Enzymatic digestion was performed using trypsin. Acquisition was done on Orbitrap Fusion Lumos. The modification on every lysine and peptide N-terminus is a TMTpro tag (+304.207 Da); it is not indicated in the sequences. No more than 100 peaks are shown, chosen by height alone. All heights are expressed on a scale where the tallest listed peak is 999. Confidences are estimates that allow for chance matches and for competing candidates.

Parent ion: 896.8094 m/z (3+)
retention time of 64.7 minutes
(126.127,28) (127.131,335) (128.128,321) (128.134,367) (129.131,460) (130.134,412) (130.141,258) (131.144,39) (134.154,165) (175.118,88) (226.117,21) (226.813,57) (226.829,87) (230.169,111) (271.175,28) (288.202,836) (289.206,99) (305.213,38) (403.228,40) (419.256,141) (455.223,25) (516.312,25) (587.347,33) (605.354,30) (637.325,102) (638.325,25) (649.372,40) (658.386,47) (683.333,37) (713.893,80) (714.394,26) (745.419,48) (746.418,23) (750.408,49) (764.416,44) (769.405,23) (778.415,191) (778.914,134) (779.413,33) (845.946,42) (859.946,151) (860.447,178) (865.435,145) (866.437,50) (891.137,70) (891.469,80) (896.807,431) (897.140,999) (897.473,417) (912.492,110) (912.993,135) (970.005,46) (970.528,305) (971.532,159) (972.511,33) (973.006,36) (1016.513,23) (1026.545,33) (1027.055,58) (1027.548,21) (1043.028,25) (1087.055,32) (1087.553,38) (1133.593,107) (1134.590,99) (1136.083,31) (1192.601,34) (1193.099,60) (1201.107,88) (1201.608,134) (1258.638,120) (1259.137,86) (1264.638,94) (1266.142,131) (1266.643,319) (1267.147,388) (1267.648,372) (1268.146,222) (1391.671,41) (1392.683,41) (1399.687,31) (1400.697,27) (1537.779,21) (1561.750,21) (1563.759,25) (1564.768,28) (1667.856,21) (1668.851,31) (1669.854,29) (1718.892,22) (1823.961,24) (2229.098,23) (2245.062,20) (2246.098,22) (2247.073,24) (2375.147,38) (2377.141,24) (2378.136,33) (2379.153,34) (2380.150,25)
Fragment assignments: precursor³⁺ isotope = 897.140; y2 = 288.202; tag reporter = 129.131; precursor³⁺ = 896.807; precursor³⁺ 2nd isotope = 897.473; tag reporter = 130.134; tag reporter = 128.134; tag reporter = 127.131; tag reporter = 128.128; y9 = 970.528; tag reporter = 130.141; b7²⁺ = 778.415; b8²⁺ isotope = 860.447; tag reporter = 134.154; y9 isotope = 971.532; b8²⁺ = 859.946; b4 = 865.435; b1 = 419.256; y13²⁺ isotope = 912.993; b15²⁺ isotope = 1201.608; b7²⁺ isotope = 778.914; y13²⁺ = 912.492; y10 = 1133.593; b2 = 637.325; y2 isotope = 289.206; y10 isotope = 1134.590; y1 = 175.118; b15²⁺ = 1201.107; b6²⁺ = 713.893; precursor-NH3³⁺ isotope = 891.469; precursor-NH3³⁺ = 891.137; b15-NH3²⁺ isotope = 1193.099; y15²⁺ isotope = 1027.055; b4 isotope = 866.437; b3 = 750.408; y7 = 745.419; y6 = 658.386; y14²⁺ = 970.005; y12 = 1391.671; y12 isotope = 1392.683; y3 = 403.228; b5²⁺ = 649.372; tag reporter = 131.144; b13²⁺ isotope = 1087.553; tag ion = 305.213; b15-NH3²⁺ = 1192.601; y5 = 587.347; y15²⁺ = 1026.545; b7²⁺ 2nd isotope = 779.413; b13²⁺ = 1087.055; tag reporter = 126.127; y2-NH3 = 271.175; b6²⁺ isotope = 714.394; b2 isotope = 638.325; y4 = 516.312; int. PQSAA = 455.223; y13 = 1823.961; b7-H2O²⁺ = 769.405; y7 isotope = 746.418; b8 = 1718.892; int. PQ = 226.117; y15²⁺ 2nd isotope = 1027.548
Leading candidate: NW[Dioxidation]IDKEEYPQSAAIDLR
Est. probability: 0.90
Not ruled out: none
Monoisotopic mass: 2687.4052 Da
Mass error: +0.4 ppm
Share of listed intensity explained: 76%
Backbone bonds with an ion: 15 of 16
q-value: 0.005
Measured neutral mass: 2687.406 Da